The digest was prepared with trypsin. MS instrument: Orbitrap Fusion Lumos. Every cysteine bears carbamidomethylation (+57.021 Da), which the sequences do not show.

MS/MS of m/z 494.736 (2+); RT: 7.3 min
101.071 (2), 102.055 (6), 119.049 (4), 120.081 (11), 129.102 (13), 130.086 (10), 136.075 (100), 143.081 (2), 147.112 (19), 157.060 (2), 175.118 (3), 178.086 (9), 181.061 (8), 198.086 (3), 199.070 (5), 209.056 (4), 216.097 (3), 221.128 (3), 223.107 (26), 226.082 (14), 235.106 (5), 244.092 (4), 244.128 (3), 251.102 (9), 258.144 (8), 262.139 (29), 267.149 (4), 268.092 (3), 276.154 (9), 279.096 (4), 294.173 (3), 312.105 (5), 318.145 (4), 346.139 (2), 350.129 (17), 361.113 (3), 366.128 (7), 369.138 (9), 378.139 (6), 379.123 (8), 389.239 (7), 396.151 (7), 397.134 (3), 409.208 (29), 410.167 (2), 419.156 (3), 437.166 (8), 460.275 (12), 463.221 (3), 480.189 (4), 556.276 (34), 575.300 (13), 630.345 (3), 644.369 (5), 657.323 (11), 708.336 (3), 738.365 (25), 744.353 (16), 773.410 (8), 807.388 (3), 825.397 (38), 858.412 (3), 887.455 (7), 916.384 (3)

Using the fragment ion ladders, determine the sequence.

With m/z 494.736 and charge 2+, the precursor has a neutral mass of 987.457 Da.

Start at 19.018 (water plus a proton) and follow the y series from the C-terminus:
y1 147.112: +128.094 = K
y2 276.154: +129.042 = E
y3 389.239: +113.085 = L/I
y4 460.275: +71.036 = A
y5 575.300: +115.025 = D
y6 738.365: +163.065 = Y
y7 825.397: +87.032 = S
Last y ion to MH+: 163.07 = Y

Matched to YSYDALEK, 987.455 Da calc. Caveat: nothing in these steps tells L from I.

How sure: 99%
Fragment ions: [(136.075, "imm(Y)"), (825.397, "y7"), (223.107, "a2"), (738.365, "y6"), (147.112, "y1"), (129.102, "y1-H2O"), (575.300, "y5"), (460.275, "y4"), (130.086, "y1-NH3"), (276.154, "y2"), (251.102, "b2"), (258.144, "y2-H2O"), (437.166, "internal SYDA"), (389.239, "y3"), (396.151, "b3-H2O"), (366.128, "internal SYD"), (102.055, "imm(E)"), (279.096, "internal YD"), (463.221, "internal YDAL"), (807.388, "y7-H2O")]
Further peaks fit a co-eluting peptide: ENSTFFDK [z=2] - b2 244.092, y2 262.139, y3 409.208, y4 556.276, y5 657.323, y6 744.353